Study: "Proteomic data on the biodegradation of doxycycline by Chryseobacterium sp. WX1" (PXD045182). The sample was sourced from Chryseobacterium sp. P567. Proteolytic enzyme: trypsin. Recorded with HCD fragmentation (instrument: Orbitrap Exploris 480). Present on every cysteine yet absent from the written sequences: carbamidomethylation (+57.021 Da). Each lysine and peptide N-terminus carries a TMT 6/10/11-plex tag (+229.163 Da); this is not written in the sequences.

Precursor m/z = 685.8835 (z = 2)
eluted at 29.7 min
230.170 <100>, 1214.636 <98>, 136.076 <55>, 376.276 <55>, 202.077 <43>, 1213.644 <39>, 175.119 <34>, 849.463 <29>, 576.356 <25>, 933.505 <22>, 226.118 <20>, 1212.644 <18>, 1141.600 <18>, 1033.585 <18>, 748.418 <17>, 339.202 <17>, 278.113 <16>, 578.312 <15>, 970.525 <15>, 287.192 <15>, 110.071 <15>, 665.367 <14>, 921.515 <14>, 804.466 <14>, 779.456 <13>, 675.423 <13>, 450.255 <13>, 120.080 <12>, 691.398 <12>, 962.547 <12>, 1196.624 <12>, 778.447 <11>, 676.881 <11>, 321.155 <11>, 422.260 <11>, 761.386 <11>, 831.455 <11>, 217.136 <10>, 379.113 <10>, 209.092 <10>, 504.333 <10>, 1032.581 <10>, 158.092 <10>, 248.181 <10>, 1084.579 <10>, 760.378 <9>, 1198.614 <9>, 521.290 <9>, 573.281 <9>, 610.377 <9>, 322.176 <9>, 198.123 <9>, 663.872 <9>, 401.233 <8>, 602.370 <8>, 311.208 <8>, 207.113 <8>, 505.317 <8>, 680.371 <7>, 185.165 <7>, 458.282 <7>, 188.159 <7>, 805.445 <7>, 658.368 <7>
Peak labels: 175.119 is y1; 680.371 is y6; 921.515 is y9; 1084.579 is y10; 287.192 is b1; 450.255 is b2; 521.290 is b3; 578.312 is b4; 691.398 is b5; 748.418 is b6; 849.463 is b7; 962.547 is b8; 1033.585 is b9; 158.092 is y1-NH3; 321.155 is y2-NH3; 831.455 is b7-H2O; 422.260 is a2; 676.881 is precursor-H2O++; 136.076 is immonium Y; 230.170 is tag ion
Assignment: GYAGIGTIAYR
Assignment confidence: tentative, 50%
Not ruled out: GYAGIGTLAYR - tentative, 50%
The sequence fits with Ile and with Leu.
Measured neutral mass: 1369.752 Da